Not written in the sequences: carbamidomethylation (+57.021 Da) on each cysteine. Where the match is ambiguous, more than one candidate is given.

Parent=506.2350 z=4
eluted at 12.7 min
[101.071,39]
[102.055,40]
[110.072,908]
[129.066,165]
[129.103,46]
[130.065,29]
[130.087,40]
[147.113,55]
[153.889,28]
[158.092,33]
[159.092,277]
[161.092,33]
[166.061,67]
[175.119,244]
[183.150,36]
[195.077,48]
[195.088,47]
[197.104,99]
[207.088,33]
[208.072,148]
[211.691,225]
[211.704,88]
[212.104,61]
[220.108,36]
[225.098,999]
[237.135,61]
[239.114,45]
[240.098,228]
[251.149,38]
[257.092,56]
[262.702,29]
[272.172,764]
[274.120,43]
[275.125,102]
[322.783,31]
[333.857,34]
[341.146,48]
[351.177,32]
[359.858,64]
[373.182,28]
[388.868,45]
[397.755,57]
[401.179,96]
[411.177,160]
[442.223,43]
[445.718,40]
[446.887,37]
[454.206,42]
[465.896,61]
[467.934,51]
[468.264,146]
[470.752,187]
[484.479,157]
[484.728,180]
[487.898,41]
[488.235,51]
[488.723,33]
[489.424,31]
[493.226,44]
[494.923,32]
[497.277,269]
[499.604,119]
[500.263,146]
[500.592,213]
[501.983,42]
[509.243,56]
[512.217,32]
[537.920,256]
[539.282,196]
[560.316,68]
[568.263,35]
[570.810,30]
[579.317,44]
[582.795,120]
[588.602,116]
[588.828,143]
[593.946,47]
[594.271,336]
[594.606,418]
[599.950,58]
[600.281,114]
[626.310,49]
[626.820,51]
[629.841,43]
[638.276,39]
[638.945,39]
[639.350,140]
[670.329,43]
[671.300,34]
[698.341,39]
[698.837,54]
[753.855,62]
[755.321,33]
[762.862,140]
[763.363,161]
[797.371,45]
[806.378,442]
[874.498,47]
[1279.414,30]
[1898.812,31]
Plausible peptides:
  SHWSQ(+0.98)GSSSHASRPQEPR, almost certain
Modifications: deamidation on Q5; Error: +0.5 ppm; Intensity explained: 54%; Bonds covered: 12 of 17; Protein: E3 ubiquitin-protein ligase Arkadia (RNF111, Q6ZNA4); Order taken from the database: A11-E16
Identified fragments:
225.098 b2
110.072 imm. H
272.172 y2
806.378 y15(2+)
159.092 imm. W
537.920 y15(3+)
175.119 y1
539.282 y9(2+)
470.752 y8(2+)
484.728 y17(4+) iso1
763.363 y14(2+) iso1
411.177 b3
484.479 y17(4+)
762.862 y14(2+)
582.795 y10(2+)
600.281 y16(3+) iso1
197.104 a2
359.858 y9(3+)
753.855 y14-18(2+)
465.896 y13(3+)
599.950 y16(3+)
698.837 y13(2+) iso1
626.310 y11(2+)
388.868 y10(3+)
797.371 y15-18(2+)
274.120 internal WS
501.983 precursor-17(4+)
102.055 imm. E
698.341 y13(2+)
101.071 imm. Q
446.887 y12(3+)
158.092 y1-17
207.088 b2-18

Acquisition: This sample is of Homo sapiens origin. Experimental condition: strain: U2OS; material: cells; method: Q Exactive HF; fraction: F3. Protein cleavage by trypsin. Precursors were fragmented using HCD.